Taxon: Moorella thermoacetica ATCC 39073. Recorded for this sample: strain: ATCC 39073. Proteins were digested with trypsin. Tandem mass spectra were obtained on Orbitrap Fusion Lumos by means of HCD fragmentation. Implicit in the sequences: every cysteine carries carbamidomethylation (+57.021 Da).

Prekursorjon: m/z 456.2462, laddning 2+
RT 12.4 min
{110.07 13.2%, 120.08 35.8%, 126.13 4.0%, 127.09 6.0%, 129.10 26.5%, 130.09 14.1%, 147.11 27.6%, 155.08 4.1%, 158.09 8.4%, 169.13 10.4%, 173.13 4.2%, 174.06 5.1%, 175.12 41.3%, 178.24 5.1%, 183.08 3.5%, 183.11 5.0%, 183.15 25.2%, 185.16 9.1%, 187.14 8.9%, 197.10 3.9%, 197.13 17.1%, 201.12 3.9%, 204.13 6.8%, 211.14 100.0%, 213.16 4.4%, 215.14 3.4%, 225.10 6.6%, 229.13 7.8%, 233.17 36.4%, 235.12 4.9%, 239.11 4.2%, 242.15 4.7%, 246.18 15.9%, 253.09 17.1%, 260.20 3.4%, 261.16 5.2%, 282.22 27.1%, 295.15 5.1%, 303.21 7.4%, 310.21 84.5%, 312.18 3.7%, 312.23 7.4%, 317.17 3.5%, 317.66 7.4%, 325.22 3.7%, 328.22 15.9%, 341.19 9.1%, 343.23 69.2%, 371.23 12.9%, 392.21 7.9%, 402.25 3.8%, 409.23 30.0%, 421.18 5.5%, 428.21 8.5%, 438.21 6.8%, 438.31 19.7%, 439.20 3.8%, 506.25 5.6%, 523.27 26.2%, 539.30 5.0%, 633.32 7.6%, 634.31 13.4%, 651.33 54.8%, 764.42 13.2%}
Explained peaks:
* 175.12 = y1
* 312.18 = y2
* 409.23 = y3
* 523.27 = y4
* 651.33 = y5
* 764.42 = y6
* 261.16 = b2
* 158.09 = y1-NH3
* 392.21 = y3-NH3
* 506.25 = y4-NH3
* 634.31 = y5-NH3
* 317.66 = y5-NH3++
* 233.17 = a2
* 110.07 = imm(H)
* 120.08 = imm(F)
Peptide candidates:
  FLQNPHR (confident)
Modified residues: none
Formula: C41H62N14O10
Calculated mass: 910.4773 Da
Error: +0.6 ppm
Share of listed intensity explained: 31%
Specificity: one end was not made by the enzyme
Stretches of unproven order: none